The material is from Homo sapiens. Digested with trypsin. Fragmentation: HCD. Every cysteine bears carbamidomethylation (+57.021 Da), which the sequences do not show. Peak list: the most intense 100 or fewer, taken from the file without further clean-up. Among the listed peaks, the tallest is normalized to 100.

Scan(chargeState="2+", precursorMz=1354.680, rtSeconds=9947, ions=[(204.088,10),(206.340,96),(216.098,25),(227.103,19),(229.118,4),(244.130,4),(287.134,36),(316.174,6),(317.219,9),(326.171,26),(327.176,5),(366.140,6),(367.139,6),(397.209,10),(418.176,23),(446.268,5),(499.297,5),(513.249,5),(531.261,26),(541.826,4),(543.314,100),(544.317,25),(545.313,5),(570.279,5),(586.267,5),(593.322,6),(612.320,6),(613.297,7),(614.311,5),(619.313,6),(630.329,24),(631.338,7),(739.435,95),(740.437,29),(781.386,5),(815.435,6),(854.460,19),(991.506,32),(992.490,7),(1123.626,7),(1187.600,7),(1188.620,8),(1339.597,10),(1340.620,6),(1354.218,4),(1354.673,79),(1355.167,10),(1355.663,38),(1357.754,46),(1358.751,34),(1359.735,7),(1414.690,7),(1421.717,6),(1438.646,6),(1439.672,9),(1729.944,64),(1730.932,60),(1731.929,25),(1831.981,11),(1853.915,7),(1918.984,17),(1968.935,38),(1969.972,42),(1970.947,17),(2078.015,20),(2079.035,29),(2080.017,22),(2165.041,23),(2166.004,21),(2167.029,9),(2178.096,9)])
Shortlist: {"NTAMLVCSTPQFPHGVIDPVPEVAK selected as M+1": "90%"}
Theoretical neutral mass: 2706.3509 Da | Intensity explained: 54% | Cleavages seen: 13 of 24 | Source protein: Sphingosine-1-phosphate lyase 1 (SGPL1, O95470) | Position in protein: 279-303 | Protein's organism: Homo sapiens | Neutral mass: 2707.345 Da (M+1 peak) | Residues whose order the peaks leave open: N1-T2, C7-T9, P10-F12, P13-H14, G15-I17, P19-V20, V23-K25
Peak assignments: y5 at 543.314 | y7 at 739.435 | y16 at 1729.944 | y13 at 1357.754 | b18 at 1968.935 | b3 at 287.134 | y13 13C at 1358.751 | y7 13C at 740.437 | y19 13C at 2079.035 | b5 at 531.261 | IDP internal at 326.171 | b2 at 216.098 | y5 13C at 544.317 | b6 at 630.329 | b20 at 2165.041 | b4 at 418.176 | y19 at 2078.015 | PE internal at 227.103 | y8 at 854.460 | PEVA internal at 397.209 | y3 at 317.219 | b17 at 1853.915 | y11 at 1123.626 | b6-NH3 at 613.297 | b6-H2O at 612.320 | IDP internal 13C at 327.176 | y4 at 446.268 | b5-H2O at 513.249 | ID internal at 229.118